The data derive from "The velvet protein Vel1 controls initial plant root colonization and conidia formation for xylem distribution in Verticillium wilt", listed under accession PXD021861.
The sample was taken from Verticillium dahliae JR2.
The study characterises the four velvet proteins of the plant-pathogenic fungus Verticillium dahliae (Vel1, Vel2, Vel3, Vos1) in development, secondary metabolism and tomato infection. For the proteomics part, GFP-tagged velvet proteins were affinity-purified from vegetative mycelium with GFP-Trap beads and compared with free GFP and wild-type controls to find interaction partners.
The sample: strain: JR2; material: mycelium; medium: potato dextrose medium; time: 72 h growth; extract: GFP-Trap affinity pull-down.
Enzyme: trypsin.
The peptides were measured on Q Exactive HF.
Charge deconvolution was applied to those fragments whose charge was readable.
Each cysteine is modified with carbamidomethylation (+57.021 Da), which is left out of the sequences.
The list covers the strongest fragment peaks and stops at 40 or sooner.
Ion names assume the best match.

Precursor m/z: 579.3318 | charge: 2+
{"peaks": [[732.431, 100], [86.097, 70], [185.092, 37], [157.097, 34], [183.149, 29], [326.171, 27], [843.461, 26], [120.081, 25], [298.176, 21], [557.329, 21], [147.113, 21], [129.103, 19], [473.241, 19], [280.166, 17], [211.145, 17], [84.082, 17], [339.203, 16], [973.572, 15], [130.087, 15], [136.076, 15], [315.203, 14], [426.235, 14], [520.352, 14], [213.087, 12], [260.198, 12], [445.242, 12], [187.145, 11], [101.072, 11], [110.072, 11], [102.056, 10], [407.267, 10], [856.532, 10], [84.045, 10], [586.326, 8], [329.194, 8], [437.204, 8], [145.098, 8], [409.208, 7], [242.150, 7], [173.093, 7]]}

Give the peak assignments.
y1 = 147.113; y2 = 260.198; y3 = 407.267; y4 = 520.352; y6 = 732.431; y8 = 973.572; b2 = 185.092; b3 = 298.176; b4 = 426.235; y1-H2O = 129.103; y1-NH3 = 130.087; y7-NH3 = 843.461; b3-H2O = 280.166; b4-NH3 = 409.208; a2 = 157.097; int. PL-CO = 183.149; int. PL = 211.145; int. PD = 213.087; int. LQ = 242.150; int. PDL = 326.171; int. PLQ = 339.203; int. PDLF = 473.241; int. PDLFL = 586.326; immonium Q-NH3 = 84.045; immonium K-NH3 = 84.082; immonium L/I = 86.097; immonium Q = 101.072; immonium F = 120.081

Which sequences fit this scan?
SPLQPDLFLK (0.99)

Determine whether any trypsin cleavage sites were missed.
Missed cleavages: none.

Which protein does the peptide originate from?
TATA-binding protein interacting (TIP20) domain-containing protein (VDGE_05065, A0A444RTI5), residues 960 to 969 (shared; other genes: 1).

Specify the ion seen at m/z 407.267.
Assignment for m/z 407.267: y3, i.e. the last 3 residues (FLK), charge 1+.

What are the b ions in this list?
b2, b3 and b4.